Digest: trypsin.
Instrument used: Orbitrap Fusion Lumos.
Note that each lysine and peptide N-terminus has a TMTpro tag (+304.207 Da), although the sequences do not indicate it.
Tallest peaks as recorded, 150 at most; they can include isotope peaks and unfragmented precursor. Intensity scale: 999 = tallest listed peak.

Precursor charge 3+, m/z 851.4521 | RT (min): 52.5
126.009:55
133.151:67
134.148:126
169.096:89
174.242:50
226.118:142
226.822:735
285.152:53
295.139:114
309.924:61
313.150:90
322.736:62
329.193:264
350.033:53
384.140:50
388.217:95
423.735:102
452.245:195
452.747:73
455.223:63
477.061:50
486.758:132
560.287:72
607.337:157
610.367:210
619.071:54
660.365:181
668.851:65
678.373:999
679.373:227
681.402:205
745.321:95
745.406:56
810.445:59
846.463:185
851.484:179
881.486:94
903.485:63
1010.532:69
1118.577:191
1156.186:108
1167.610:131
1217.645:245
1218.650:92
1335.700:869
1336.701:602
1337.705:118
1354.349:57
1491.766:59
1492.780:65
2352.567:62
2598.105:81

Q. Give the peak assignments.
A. 678.373 is b5, 1335.700 is y14, 1336.701 is y14 isotope, 329.193 is y3, 1217.645 is b12, 679.373 is b5 isotope, 610.367 is y6, 681.402 is y7, 1118.577 is b11, 846.463 is b7, 660.365 is b5-H2O, 607.337 is b4, 226.118 is int. PAG, 1167.610 is y12, 134.148 is tag reporter, 1337.705 is y14 2nd isotope, 881.486 is y9, 1218.650 is b12 isotope, 313.150 is int. PAGS, 169.096 is int. AP, 133.151 is tag reporter, 903.485 is b8, 455.223 is int. PAGTQ, 810.445 is y8

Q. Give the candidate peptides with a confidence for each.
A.
  GSASAPAGSAGVPAGTQAEAPALPGR (prob. 0.99)

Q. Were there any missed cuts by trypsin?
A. No missed cleavages.

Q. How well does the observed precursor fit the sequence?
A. Theoretical m/z = 851.4511, thus error = +1.2 ppm.